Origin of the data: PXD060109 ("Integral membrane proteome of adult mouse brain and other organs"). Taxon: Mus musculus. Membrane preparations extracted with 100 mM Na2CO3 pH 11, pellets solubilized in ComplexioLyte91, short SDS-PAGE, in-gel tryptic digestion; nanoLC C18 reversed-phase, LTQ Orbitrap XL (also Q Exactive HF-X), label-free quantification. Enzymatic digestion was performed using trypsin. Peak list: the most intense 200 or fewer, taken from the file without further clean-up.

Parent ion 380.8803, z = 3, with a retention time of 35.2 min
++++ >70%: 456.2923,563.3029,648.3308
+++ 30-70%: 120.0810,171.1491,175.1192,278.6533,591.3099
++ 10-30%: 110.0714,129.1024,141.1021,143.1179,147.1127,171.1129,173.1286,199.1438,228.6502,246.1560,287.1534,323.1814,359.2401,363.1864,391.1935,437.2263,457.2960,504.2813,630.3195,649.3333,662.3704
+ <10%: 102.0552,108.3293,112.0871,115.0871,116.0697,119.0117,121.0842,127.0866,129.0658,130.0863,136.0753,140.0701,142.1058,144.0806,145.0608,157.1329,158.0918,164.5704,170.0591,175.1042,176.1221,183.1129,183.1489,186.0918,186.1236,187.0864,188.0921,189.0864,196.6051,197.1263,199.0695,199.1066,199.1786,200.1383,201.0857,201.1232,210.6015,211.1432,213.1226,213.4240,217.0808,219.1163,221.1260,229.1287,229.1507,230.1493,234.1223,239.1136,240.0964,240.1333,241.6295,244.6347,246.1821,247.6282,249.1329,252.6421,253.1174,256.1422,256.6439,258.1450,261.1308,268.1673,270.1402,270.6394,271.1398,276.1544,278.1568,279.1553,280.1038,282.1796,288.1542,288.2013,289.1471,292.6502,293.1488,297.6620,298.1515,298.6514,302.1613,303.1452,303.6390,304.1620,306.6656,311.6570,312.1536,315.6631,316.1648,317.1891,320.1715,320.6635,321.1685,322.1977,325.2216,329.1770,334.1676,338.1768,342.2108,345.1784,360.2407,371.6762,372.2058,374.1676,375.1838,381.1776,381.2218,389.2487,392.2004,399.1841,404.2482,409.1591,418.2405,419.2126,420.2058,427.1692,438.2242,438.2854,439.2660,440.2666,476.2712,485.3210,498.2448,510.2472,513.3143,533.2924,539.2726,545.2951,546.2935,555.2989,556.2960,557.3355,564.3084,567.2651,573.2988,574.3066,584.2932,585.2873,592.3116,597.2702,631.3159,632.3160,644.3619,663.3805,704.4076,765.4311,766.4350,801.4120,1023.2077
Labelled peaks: 110.07 immonium H, 112.09 immonium R-NH3, 120.08 immonium F, 121.08 immonium F iso1, 158.09 y1-NH3, 175.12 y1, 176.12 y1 iso1, 210.60 b3-NH3++, 219.12 b3++, 228.65 y4++, 229.13 y2-NH3, 229.15 y4++ iso1, 246.16 y2, 282.18 int. PLA, 292.65 b4++, 293.15 b4++ iso1, 323.18 b2, 334.17 b5-H2O++, 342.21 y3-NH3, 359.24 y3, 360.24 y3 iso1, 419.21 b3-H2O, 437.23 b3, 438.29 y4-H2O, 439.27 y4-NH3, 440.27 y4-NH3 iso1, 456.29 y4, 457.30 y4 iso1, 556.30 a4, 557.34 y5, 567.27 b4-NH3, 584.29 b4, 704.41 y6
Best match: KH[Carbamidomethyl]NFTPLAR
Chance of being right: 70%
Also possible: K[Carbamidomethyl]HNFTPLAR, probability 20%
Measured neutral mass: 1139.619 Da